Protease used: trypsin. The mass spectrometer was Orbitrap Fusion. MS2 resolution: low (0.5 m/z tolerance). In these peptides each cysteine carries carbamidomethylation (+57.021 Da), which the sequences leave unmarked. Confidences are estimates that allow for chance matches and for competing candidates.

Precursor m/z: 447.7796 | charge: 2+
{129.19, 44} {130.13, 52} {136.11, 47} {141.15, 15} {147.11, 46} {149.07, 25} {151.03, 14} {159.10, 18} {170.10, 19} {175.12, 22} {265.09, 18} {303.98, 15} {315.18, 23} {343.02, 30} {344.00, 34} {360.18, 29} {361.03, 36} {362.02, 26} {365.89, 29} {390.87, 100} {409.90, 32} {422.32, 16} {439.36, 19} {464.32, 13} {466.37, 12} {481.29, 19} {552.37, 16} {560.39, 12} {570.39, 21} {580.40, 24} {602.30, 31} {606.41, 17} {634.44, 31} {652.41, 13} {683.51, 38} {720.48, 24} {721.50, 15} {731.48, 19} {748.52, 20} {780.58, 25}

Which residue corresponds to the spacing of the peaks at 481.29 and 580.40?
For a gap of 99.11, the match is valine (V), with residue mass 99.07.

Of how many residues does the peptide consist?
The peptide is 8 residues long.

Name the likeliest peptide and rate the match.
NPIRVPAK
Posterior probability: 99%
Competing matches: none

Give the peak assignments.
y1-H2O at 129.19, y1-NH3 at 130.13, y1 at 147.11, y3 at 315.18, y7^2 at 390.87, b4-NH3 at 464.32, b4 at 481.29, a5 or y5-H2O at 552.37, y5 at 570.39, b5 at 580.40, y6 at 683.51, a7 at 720.48, b7-NH3 at 731.48, b7 at 748.52, y7 at 780.58